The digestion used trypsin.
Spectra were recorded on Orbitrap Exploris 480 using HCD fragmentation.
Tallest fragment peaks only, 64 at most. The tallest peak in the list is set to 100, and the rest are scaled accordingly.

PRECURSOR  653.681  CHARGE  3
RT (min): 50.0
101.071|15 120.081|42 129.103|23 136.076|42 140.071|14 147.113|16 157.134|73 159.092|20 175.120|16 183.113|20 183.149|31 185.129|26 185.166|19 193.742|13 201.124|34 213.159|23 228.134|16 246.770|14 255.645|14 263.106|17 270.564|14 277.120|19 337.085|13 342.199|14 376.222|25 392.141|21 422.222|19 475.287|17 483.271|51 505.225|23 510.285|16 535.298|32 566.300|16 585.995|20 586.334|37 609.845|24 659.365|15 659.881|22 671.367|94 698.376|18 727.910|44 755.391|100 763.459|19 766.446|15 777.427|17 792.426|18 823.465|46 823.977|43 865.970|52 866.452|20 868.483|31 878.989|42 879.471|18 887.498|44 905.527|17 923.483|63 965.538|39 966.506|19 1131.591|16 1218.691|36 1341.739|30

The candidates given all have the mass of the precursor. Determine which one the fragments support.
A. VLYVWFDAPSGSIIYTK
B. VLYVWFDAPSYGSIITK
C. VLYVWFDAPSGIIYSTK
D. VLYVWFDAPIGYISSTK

VLYVWFDAPIGYISSTK, candidate D.

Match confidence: confident, 99%
Interpreted peaks: 147.113 is y1, 422.222 is y4, 698.376 is y6, 755.391 is y7, 868.483 is y8, 965.538 is y9, 483.271 is y9²⁺, 213.159 is b2, 376.222 is b3, 475.287 is b4, 923.483 is b7, 129.103 is y1-H2O, 159.092 is y3-H2O²⁺, 185.166 is a2, 120.081 is imm F, 136.076 is imm Y
Likely also present: AIQNTLVEALKEINVFR (3+, m/z 653.37): 175.120 is y1, 185.129 is b2, 535.298 is y4, 777.427 is y6, 905.527 is y7, 1218.691 is y10